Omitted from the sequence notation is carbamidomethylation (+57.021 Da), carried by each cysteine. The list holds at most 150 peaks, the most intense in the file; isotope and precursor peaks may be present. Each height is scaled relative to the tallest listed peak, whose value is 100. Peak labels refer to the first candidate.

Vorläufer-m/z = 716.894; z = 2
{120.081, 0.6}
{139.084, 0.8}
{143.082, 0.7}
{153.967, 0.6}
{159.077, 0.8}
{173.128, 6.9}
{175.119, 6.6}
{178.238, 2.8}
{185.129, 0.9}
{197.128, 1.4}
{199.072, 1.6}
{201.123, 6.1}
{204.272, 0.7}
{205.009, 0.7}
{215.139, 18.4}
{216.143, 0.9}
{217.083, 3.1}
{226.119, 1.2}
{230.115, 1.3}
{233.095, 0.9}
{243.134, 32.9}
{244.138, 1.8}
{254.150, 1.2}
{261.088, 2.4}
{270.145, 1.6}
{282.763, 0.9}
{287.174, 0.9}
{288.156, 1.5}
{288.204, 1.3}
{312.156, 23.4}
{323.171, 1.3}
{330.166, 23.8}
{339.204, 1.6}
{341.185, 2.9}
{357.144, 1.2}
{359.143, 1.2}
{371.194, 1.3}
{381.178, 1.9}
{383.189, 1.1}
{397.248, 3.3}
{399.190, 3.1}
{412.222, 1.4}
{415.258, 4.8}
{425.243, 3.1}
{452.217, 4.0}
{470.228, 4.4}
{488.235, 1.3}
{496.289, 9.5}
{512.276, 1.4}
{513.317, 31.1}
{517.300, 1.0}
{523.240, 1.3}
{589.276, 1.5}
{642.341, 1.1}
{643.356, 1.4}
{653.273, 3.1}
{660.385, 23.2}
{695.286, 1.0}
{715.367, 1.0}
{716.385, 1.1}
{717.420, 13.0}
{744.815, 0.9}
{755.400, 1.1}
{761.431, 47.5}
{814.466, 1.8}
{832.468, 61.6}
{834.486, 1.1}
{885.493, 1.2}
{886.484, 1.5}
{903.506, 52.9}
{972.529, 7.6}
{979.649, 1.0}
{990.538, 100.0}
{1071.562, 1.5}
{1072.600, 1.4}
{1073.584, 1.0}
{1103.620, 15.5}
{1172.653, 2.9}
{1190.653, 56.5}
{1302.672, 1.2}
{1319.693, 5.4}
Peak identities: y1 +R 175.119; y2 +L 288.204; y5 +PGA 513.317; y6 +F 660.385; y7 +T 761.431; y8 +A 832.468; y9 +A 903.506; y10 +S 990.538; y11 +L 1103.620; y12 +S 1190.653; y13 +E 1319.693; b2 +IE 243.134; b3 +S 330.166; y5-NH3 496.289; y6-NH3 643.356; y8-H2O 814.466; y9-H2O 885.493; y9-NH3 886.484; y10-H2O 972.529; y12-H2O 1172.653; y13-NH3 1302.672; b3-H2O 312.156; b4-H2O 425.243; b5-H2O 512.276; b8-H2O 755.400; a2 215.139; int AA 143.082; int SA 159.077; int SL-CO 173.128; int AL 185.129; int ES-H2O 199.072; int SL 201.123; int ES 217.083; int PGA 226.119; int SAA 230.115; int SLS-H2O 270.145; int SLS 288.156; int PGAL 339.204; Imm-F 120.081; a2 isotope 216.143; b2 isotope 244.138
Best match: IESLSAATFPGALR
Estimated probability: 99%
Mods: none
Elemental formula: C64H105N17O20
Monoisotopic mass: 1431.7722 Da
Bonds covered: 11 of 13
Precursor neutral mass: 1431.773 Da
Order not shown by the fragments: P10-A12

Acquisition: The study covers Spodoptera frugiperda and Trichoplusia ni. Digestion was done with trypsin. The software merged each recognised isotope cluster into one peak at charge 1.